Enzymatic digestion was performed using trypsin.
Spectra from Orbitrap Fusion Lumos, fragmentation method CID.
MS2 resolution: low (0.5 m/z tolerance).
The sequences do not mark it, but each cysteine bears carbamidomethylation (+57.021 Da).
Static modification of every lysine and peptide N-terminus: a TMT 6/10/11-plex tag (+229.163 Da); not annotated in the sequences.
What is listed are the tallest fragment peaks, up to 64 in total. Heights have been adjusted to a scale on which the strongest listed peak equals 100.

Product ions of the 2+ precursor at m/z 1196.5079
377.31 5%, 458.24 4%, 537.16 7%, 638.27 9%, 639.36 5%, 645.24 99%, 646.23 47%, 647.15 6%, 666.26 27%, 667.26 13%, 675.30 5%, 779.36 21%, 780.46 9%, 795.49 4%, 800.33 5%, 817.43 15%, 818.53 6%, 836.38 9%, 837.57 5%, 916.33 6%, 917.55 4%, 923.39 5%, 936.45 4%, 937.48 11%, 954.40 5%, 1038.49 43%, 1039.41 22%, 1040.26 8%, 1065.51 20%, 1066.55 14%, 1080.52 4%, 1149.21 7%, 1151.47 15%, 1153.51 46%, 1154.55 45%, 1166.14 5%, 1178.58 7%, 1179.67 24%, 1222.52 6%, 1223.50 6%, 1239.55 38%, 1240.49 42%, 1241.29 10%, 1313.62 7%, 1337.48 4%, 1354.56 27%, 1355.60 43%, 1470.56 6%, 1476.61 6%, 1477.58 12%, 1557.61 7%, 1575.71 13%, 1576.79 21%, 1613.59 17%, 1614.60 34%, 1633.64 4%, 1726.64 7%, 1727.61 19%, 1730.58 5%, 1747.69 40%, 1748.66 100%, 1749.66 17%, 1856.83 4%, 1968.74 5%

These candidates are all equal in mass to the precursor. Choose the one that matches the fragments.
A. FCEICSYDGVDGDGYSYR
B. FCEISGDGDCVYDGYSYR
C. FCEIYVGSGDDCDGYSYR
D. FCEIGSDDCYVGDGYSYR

The answer is FCEIGSDDCYVGDGYSYR, option D.

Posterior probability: 99%
Fragment matches: 377.31 -> b1, 537.16 -> b2, 638.27 -> a3, 645.24 -> y5, 646.23 -> y5 M+1, 666.26 -> b3, 667.26 -> b3 M+1, 779.36 -> b4, 780.46 -> b4 M+1, 800.33 -> y7-NH3, 817.43 -> y7, 836.38 -> b5, 837.57 -> b5 M+1, 916.33 -> y8, 923.39 -> b6, 1038.49 -> b7, 1039.41 -> b7 M+1, 1153.51 -> b8, 1222.52 -> y10-NH3, 1223.50 -> y10-NH3 M+1, 1239.55 -> y10, 1313.62 -> b9, 1337.48 -> y11-NH3, 1354.56 -> y11, 1476.61 -> b10, 1557.61 -> b11-H2O, 1575.71 -> b11, 1613.59 -> y14, 1614.60 -> b12-H2O, 1726.64 -> y15, 1747.69 -> b13